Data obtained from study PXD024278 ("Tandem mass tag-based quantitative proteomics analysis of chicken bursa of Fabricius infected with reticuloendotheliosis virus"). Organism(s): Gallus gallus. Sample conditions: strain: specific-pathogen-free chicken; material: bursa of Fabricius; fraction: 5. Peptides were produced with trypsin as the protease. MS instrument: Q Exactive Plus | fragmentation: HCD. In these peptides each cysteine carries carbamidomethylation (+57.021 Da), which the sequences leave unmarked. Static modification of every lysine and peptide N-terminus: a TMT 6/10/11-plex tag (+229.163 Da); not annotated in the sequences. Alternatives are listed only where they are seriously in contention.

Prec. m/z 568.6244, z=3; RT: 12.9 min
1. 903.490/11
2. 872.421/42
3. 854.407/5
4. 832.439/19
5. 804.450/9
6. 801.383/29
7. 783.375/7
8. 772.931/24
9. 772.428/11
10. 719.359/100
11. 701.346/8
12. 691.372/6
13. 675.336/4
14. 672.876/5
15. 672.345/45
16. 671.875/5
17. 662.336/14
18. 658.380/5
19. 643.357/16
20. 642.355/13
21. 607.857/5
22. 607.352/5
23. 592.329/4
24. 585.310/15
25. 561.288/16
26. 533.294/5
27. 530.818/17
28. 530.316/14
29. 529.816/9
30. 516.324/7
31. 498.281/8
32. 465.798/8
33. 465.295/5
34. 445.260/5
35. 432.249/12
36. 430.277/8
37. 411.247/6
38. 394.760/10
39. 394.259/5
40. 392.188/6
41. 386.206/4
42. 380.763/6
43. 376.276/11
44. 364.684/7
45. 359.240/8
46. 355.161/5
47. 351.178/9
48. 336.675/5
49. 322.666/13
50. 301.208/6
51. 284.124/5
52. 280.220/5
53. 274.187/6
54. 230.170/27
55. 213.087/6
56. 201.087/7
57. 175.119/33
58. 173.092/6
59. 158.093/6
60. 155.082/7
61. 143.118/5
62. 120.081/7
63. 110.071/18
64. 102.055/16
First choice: AMETGIAESSSHVR
Chance of being right: 99%
Modifications: only the fixed ones
Formula: C67[13C]4H119N20[15N]O25S
Theoretical neutral mass: 1702.8511 Da
Intensity explained: 63%
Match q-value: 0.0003
Source protein: Microtubule actin crosslinking factor 1 (MACF1, A0A8V0Z4R2)
Residues: 2862-2875
Organism: Gallus gallus
Peak labels: immonium E (102.055), immonium H (110.071), y1-NH3 (158.093), AE-CO internal (173.092), y1 (175.119), AE internal (201.087), whole tag (230.170), y2 (274.187), b1 (301.208), y6++ (336.675), y7-H2O++ (392.188), y3 (411.247), b2 (432.249), y4 (498.281), a3 (533.294), b3 (561.288), y5 (585.310), b4 (662.336), y6 (672.345), b5-H2O (701.346), b5 (719.359), y7-H2O (783.375), y7 (801.383), a6 (804.450), b6 (832.439), y8-H2O (854.407), y8 (872.421), b7 (903.490)